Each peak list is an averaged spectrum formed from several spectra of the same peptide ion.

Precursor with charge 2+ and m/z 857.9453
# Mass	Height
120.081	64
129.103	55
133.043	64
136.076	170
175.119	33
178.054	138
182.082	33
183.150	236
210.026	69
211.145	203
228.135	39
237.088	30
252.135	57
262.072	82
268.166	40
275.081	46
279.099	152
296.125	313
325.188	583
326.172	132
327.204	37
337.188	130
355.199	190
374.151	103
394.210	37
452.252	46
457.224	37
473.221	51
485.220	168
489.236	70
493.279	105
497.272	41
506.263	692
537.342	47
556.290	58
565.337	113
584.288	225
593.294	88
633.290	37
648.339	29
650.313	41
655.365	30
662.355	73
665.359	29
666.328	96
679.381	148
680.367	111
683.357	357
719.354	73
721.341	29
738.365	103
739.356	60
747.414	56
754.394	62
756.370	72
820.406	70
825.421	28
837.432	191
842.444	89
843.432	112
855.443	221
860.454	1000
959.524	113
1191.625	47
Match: ATPLNC[Carbamidomethyl]VVPLGSPLNY
Chance of being right: 0.99
Next best: none
PTMs: carbamidomethylation on C6
Elemental formula: C77H123N19O23S
Share of listed intensity explained: 77%
Residues whose order the peaks leave open: A1-N5, C6-V7, P9-L10, P13-L14
Explained peaks: 860.454 y8 | 506.263 y4 | 325.188 int(PLN) | 683.357 int(PLNC[Carbamidomethyl]VV) | 296.125 y2 | 183.150 int(PL-CO) | 584.288 int(PLNC[Carbamidomethyl]V) | 855.443 b8 | 211.145 int(PL) | 837.432 b8-H2O | 355.199 int(PLGS) | 136.076 immonium Y | 485.220 int(PLNC[Carbamidomethyl]) | 279.099 y2-NH3 | 565.337 int(PLGSPL) | 959.524 y9 | 843.432 y8-NH3 | 374.151 int(NC[Carbamidomethyl]V) | 738.365 b7-H2O | 842.444 y8-H2O | 593.294 y5 | 756.370 b7 | 489.236 y4-NH3 | 133.043 immonium C(cam) | 739.356 b7-H2O+i | 252.135 b3-H2O | 473.221 int(NC[Carbamidomethyl]VV) | 1191.625 b12-H2O | 275.081 int(NC[Carbamidomethyl]) | 452.252 int(PLGSP) | 497.272 b5 | 650.313 y6 | 268.166 int(PLG) | 228.135 int(LN) | 633.290 y6-NH3 | 182.082 y1

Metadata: The sample material stems from Homo sapiens. MS/MS fragmentation: HCD.